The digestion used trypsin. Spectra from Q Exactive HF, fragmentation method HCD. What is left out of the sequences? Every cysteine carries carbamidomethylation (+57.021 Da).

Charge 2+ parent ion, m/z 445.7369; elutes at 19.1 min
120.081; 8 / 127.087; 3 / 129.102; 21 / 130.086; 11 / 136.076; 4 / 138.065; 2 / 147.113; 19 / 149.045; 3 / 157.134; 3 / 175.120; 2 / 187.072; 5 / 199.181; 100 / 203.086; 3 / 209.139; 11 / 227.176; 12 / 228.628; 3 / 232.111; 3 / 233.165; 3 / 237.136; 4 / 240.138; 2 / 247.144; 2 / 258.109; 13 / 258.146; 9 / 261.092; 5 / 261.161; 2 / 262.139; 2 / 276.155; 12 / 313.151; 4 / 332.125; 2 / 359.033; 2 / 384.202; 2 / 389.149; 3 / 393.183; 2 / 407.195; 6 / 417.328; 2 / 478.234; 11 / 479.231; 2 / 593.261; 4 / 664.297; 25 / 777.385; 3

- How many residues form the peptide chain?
  8 amino acid residues.

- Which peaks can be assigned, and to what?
  147.113 y1 +K, 276.155 y2 +E, 407.195 y3 +M, 478.234 y4 +A, 593.261 y5 +D, 664.297 y6 +A, 777.385 y7 +I, 227.176 b2 +LI, 129.102 y1-H2O, 130.086 y1-NH3, 258.146 y2-H2O, 199.181 a2, 187.072 internal-AD, 203.086 internal-AM, 258.109 internal-ADA, 261.092 internal-ME, 332.125 internal-AME, 389.149 internal-ADAM

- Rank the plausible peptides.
  LIADAMEK, probability 99%

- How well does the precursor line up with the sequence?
  Compared with the calculated m/z (445.7362), the error amounts to +1.5 ppm.

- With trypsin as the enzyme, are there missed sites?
  It has none.

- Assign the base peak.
  m/z 199.181 is identified as a2, representing the first 2 residues (LI), charge 1+, minus CO.

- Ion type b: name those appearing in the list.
  b2.